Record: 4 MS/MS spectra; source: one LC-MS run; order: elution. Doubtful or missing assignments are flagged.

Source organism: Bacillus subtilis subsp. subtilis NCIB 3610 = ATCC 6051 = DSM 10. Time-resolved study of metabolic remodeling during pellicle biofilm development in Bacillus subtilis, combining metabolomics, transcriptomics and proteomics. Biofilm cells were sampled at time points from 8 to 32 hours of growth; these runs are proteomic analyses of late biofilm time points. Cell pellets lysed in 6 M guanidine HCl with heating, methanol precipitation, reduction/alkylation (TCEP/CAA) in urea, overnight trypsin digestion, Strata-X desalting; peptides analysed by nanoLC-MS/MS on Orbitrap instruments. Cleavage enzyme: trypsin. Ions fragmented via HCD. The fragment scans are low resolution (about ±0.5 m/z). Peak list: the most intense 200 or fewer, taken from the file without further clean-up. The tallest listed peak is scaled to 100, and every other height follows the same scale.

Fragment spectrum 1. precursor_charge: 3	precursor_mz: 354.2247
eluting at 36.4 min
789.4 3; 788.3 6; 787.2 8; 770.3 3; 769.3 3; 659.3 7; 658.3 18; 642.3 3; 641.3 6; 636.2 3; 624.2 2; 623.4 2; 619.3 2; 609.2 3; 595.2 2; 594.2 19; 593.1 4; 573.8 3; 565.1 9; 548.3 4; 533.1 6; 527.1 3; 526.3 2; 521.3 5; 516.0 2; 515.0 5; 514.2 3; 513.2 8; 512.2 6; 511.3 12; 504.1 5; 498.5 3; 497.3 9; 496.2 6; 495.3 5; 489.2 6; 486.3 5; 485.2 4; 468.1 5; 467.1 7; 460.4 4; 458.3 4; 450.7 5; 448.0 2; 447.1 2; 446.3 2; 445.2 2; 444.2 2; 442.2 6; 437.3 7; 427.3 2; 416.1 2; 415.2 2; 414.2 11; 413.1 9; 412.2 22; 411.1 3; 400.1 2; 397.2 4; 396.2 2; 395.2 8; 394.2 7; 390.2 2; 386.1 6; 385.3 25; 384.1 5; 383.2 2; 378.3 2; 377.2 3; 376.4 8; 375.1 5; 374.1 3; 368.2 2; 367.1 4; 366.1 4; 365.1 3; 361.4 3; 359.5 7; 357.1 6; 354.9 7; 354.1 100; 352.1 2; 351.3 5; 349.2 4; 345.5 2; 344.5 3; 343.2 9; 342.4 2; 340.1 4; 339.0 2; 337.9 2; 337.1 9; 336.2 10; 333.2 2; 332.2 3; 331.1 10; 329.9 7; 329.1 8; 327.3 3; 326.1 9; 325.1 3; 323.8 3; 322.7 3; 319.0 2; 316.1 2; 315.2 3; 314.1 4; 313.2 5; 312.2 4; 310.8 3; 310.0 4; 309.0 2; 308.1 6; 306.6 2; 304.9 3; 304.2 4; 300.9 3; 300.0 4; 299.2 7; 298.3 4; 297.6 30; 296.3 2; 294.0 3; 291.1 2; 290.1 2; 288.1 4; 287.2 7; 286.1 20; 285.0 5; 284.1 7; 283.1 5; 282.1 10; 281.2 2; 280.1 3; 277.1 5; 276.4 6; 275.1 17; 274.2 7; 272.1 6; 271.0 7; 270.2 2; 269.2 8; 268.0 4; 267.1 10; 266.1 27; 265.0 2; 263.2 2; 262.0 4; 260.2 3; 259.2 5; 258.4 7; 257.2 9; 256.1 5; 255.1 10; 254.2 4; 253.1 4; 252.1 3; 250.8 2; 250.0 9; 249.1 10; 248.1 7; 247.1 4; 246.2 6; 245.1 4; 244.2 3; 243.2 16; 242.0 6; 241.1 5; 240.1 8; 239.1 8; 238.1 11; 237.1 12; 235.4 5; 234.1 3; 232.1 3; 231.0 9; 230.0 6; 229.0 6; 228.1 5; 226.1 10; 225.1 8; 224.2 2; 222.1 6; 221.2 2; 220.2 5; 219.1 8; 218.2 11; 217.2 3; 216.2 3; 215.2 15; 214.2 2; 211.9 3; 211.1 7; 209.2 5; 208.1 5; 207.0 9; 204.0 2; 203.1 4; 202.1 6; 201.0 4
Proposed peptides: unassigned
Neutral mass: 1059.652 Da

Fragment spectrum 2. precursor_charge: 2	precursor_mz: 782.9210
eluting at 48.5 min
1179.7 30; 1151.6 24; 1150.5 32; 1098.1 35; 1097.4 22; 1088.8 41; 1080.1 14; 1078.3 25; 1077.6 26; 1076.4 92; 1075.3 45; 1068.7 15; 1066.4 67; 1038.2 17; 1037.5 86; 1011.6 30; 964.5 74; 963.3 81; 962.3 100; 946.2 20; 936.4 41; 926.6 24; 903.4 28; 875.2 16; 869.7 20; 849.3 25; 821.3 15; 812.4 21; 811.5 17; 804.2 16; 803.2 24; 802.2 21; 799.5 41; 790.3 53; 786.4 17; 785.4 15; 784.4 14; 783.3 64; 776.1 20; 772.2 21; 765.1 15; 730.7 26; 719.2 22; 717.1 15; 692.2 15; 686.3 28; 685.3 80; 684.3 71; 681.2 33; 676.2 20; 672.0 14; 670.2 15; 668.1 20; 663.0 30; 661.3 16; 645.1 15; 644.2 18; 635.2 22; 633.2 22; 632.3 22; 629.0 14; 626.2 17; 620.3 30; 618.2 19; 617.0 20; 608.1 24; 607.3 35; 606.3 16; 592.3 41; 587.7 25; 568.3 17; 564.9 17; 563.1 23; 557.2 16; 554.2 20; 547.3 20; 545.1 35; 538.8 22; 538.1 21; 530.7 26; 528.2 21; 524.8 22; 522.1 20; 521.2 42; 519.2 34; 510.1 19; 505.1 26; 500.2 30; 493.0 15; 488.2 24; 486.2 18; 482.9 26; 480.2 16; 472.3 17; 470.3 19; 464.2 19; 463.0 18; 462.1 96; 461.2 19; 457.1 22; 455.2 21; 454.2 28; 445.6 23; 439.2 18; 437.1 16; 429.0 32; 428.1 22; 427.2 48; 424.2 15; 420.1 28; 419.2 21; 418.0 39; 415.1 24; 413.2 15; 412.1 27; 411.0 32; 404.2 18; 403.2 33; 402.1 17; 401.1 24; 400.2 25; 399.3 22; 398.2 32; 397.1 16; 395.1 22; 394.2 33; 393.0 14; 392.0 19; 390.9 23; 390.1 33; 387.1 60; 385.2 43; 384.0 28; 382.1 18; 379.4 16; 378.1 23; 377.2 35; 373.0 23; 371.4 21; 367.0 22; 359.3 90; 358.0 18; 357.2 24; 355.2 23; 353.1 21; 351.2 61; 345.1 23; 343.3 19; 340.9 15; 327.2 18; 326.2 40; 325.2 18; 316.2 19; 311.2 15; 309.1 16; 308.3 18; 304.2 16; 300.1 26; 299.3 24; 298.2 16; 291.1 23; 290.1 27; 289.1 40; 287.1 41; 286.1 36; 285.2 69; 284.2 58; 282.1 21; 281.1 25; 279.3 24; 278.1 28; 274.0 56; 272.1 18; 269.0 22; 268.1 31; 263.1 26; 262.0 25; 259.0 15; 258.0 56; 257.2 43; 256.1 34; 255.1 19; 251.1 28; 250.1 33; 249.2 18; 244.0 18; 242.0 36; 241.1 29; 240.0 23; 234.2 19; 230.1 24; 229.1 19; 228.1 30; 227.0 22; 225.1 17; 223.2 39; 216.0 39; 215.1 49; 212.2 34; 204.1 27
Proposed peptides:
1. GAASQITSGSLAGIFGK	highly likely
Neutral mass: 1563.827 Da
Explained peaks: 204.1: y2; 287.1: b4; 351.2: y3; 397.1: b5-H2O; 415.1: b5; 464.2: y4; 519.2: y11++; 521.2: y5; 522.1: y5 isotope; 528.2: b6; 592.3: y6; 849.3: y9; 936.4: y10; 1037.5: y11; 1150.5: y12; 1151.6: y12 isotope

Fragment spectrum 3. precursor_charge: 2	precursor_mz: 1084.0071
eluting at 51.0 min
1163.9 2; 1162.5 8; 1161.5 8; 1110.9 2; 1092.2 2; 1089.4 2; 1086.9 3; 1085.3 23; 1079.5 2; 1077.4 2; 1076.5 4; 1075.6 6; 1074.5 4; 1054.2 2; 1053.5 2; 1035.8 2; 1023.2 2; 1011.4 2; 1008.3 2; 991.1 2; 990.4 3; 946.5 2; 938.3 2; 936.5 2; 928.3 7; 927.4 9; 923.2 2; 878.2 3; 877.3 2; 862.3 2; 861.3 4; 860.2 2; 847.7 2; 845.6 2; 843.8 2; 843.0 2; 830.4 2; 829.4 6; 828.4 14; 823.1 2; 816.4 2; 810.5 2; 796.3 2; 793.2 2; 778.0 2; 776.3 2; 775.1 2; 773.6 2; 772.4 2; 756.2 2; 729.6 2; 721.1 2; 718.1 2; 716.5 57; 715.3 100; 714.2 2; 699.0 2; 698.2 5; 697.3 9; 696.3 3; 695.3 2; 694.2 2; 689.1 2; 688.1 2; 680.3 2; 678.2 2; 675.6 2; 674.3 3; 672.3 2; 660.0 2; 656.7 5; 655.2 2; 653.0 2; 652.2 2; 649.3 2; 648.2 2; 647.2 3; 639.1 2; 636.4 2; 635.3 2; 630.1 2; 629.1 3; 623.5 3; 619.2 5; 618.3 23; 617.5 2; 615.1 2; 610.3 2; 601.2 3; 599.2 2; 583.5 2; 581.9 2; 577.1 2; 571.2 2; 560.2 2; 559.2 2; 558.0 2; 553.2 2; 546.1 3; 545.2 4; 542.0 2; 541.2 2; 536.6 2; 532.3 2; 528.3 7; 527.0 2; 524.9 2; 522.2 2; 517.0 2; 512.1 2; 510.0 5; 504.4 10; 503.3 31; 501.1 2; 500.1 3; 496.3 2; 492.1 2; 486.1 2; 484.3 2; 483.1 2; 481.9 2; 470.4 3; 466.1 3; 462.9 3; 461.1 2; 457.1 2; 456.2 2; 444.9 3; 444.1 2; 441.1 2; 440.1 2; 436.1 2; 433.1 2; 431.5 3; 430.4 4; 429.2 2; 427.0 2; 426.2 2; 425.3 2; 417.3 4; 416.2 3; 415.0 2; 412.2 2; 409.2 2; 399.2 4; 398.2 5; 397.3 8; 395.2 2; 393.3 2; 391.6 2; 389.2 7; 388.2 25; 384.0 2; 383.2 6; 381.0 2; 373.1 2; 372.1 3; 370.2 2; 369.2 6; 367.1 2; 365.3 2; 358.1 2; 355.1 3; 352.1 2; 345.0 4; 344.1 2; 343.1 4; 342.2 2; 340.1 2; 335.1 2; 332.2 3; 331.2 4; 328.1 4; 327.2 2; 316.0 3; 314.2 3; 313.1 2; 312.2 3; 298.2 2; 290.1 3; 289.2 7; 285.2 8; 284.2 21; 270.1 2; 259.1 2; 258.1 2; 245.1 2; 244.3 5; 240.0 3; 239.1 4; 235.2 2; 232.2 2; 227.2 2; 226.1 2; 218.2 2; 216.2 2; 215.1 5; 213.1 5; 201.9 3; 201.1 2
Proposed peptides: no reliable match
Neutral mass: 2166.000 Da

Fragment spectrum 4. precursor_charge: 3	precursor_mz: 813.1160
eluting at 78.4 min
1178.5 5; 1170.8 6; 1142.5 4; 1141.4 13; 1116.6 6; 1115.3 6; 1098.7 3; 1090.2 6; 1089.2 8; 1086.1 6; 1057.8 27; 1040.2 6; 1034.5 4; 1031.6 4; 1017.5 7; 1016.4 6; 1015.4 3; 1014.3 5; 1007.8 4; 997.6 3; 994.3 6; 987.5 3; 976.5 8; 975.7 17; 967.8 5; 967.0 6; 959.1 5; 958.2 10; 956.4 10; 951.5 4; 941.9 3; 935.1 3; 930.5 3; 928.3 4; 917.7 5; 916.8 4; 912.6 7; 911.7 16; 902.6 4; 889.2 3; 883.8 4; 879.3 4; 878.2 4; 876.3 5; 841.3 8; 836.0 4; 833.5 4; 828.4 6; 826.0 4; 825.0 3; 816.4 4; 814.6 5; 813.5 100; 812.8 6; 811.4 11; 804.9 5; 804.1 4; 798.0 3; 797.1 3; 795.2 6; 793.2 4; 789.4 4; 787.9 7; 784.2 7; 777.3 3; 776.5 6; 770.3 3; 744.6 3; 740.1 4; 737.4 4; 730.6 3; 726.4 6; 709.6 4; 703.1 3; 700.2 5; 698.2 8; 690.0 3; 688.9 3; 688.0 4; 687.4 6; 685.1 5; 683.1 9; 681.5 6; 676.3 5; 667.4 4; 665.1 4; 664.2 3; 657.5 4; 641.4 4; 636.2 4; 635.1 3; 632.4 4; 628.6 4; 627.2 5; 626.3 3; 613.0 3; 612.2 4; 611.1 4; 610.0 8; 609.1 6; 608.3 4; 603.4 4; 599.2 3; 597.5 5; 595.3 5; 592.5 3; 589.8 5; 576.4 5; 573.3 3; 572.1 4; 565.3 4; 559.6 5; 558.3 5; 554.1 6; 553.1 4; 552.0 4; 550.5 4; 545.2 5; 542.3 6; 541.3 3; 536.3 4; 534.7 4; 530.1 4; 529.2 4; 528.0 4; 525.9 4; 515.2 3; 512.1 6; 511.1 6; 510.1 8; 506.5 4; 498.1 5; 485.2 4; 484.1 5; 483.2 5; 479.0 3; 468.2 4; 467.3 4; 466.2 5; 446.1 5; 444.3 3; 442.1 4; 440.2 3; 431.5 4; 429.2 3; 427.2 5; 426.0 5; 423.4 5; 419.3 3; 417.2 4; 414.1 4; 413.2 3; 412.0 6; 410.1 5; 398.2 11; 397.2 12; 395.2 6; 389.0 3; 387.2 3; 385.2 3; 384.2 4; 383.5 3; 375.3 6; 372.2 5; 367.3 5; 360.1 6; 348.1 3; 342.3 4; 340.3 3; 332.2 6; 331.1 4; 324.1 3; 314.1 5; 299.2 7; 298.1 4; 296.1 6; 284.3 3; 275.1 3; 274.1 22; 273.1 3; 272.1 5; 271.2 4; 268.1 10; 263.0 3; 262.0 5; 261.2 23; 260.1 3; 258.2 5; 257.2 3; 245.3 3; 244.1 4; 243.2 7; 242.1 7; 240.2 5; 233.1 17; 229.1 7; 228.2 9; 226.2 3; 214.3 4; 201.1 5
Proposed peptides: unassigned
Neutral mass: 2436.326 Da